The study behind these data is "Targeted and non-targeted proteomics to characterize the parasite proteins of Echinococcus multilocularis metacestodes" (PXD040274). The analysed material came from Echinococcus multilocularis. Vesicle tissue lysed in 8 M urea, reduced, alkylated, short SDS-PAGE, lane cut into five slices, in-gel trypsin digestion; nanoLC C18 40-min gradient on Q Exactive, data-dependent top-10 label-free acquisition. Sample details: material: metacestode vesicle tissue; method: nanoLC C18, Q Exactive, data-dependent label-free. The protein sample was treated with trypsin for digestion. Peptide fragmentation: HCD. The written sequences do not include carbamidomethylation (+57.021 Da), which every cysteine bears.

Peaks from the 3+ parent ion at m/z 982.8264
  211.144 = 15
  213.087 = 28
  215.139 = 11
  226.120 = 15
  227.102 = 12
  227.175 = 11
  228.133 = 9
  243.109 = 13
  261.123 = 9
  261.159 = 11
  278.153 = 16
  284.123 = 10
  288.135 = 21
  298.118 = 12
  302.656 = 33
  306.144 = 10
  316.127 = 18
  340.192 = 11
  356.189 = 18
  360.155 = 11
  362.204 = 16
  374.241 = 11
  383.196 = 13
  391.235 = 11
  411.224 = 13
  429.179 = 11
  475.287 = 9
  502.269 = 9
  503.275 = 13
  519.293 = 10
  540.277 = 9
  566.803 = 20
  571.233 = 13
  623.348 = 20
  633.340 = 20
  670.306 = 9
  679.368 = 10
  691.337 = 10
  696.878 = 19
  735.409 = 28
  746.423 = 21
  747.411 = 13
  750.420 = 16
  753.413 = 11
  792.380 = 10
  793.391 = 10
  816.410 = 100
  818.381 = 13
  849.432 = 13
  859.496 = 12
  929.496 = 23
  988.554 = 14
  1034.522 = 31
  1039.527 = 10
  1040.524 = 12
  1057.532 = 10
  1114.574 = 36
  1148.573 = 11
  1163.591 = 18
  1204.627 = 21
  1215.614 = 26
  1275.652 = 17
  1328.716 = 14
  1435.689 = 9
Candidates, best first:
* AKNPAPLEAFMELVCAGLGQNPYLNTK (strong, 90%)
Chemical formula: C131H208N34O39S2
Calculated monoisotopic mass: 2945.4779 Da
Error: -7.0 ppm
Explained intensity: 16%
Bonds covered: 9 of 26
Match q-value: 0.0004
From protein: Small ribosomal subunit protein mS31 (EmuJ_000430300, A0A068Y1V1)
Protein positions: 291-317
Species: Echinococcus multilocularis
Observed mass: 2945.457 Da
Explained peaks: 362.204 = y3; 411.224 = b8++; 475.287 = y4; 735.409 = y6; 849.432 = y7; 1034.522 = y9; 1040.524 = b20-H2O++; 1204.627 = y11; 1275.652 = y12; 1435.689 = y13